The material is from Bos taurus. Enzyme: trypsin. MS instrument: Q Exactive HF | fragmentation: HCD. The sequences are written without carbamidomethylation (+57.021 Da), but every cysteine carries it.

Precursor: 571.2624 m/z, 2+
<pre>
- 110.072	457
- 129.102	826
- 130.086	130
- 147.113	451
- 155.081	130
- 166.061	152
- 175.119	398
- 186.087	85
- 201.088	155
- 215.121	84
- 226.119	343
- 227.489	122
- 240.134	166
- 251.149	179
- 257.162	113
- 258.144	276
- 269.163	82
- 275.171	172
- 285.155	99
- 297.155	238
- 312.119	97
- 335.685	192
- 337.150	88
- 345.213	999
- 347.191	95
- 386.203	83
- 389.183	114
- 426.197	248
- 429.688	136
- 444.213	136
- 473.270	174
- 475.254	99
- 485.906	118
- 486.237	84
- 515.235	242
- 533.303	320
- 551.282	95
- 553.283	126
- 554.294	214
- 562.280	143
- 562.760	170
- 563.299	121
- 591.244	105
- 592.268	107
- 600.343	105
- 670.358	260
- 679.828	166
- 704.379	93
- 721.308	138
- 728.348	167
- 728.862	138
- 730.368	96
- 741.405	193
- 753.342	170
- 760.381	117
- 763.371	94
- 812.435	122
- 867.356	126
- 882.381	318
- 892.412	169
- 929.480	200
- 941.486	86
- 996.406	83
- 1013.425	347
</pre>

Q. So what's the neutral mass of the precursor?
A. First m/z − 1.00728, then × 2: 1140.510 Da.

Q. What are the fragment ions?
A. 129.102 y1-H2O, 130.086 y1-NH3, 147.113 y1, 257.162 y2-H2O, 258.144 y2-NH3, 275.171 y2, 386.203 y3-H2O, 389.183 b3, 551.282 y4, 591.244 b5, 753.342 y6, 867.356 b7, 882.381 y7, 996.406 y8-NH3, 1013.425 y8

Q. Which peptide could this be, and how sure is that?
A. KMESDFEQK
Probability: 99%

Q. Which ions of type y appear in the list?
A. y1, y2, y4, y6, y7 and y8.

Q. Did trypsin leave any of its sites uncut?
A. The number of missed sites is 1: after K1.

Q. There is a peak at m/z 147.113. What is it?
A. m/z 147.113 is due to y1, that is, the last residue (K), charge 1+.